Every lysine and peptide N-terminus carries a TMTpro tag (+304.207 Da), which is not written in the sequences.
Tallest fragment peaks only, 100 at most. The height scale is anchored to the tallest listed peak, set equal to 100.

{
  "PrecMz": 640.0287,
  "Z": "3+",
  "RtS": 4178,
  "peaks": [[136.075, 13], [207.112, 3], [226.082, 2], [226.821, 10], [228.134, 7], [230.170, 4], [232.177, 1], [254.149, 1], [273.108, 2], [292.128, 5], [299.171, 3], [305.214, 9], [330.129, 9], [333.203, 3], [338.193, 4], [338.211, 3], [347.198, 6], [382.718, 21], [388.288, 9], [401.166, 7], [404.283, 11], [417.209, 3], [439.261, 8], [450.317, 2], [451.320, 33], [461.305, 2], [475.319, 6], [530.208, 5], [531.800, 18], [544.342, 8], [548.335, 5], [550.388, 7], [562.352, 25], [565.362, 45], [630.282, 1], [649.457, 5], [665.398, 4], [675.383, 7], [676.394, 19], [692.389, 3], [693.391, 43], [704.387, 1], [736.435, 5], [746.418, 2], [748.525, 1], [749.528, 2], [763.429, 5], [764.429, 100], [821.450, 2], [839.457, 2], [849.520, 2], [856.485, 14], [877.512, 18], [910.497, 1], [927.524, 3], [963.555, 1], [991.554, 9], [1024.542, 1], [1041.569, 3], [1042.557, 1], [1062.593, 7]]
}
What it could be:
- VASMAINAYQNK	0.99
Calculated monoisotopic mass: 1917.0639 Da
Precursor mass error: +0.2 ppm
Intensity explained: 73%
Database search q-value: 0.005
Protein: Na/Pi-cotransporter family protein (Bd2221, Q6ML05)
Location: 457-468
Measured neutral mass: 1917.064 Da
Peak labels:
mz,ion
136.075,imm(Y)
228.134,int(IN)
292.128,int(YQ)
299.171,int(AIN)
305.214,cleaved tag
404.283,b1
451.320,y1
475.319,b2
544.342,b3-H2O
548.335,y2-NH3
562.352,b3
565.362,y2
665.398,a4
675.383,b4-H2O
676.394,y3-NH3
693.391,b4
736.435,a5
746.418,b5-H2O
764.429,b5
839.457,y4-NH3
849.520,a6
856.485,y4
877.512,b6
910.497,y5-NH3
927.524,y5
963.555,a7
991.554,b7
1024.542,y6-NH3
1041.569,y6
1062.593,b8

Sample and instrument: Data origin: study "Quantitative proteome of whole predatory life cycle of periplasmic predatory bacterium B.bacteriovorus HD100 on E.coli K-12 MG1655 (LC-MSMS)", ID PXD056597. Organism(s): Bdellovibrio bacteriovorus HD100. Protease for the digest: trypsin. Source instrument: Orbitrap Fusion Lumos.